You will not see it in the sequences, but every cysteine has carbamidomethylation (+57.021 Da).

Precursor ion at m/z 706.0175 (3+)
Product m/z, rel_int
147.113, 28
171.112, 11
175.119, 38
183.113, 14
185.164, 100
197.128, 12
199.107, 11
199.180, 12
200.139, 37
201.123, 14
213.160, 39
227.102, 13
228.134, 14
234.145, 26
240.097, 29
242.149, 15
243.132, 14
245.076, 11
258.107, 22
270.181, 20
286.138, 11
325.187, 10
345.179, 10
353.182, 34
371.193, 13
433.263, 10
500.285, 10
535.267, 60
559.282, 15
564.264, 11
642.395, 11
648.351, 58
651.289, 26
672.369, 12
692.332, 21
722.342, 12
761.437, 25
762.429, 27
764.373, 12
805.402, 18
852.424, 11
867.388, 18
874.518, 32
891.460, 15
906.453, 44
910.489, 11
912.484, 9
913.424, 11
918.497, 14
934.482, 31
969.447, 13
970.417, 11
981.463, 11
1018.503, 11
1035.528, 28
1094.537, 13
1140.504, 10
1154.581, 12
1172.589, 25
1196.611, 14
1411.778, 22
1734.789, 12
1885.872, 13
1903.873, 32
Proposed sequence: LVGIDETTDHTGLLSSNESK, 99%
Modifications: none | Elemental formula: C88H146N24O36
Fragment assignments: 147.113 -> y(1)+ +K | 234.145 -> y(2)+ +S | 564.264 -> y(5)+ +SNE | 651.289 -> y(6)+ +S | 764.373 -> y(7)+ +L | 934.482 -> y(9)+ +GL | 1035.528 -> y(10)+ +T | 1172.589 -> y(11)+ +H | 867.388 -> y(16)++ | 1903.873 -> y(18)+ +GI | 213.160 -> b(2)+ +LV | 270.181 -> b(3)+ +G | 345.179 -> y(3)-H2O+ | 1018.503 -> y(10)-NH3+ | 1154.581 -> y(11)-H2O+ | 1885.872 -> y(18)-H2O+ | 185.164 -> a(2)+ | 286.138 -> int GID

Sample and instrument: The sample was obtained from Schistosoma mansoni. The sample: material: male head; time: adult, 45 days after mouse infection; sex: male. The protease used was trypsin.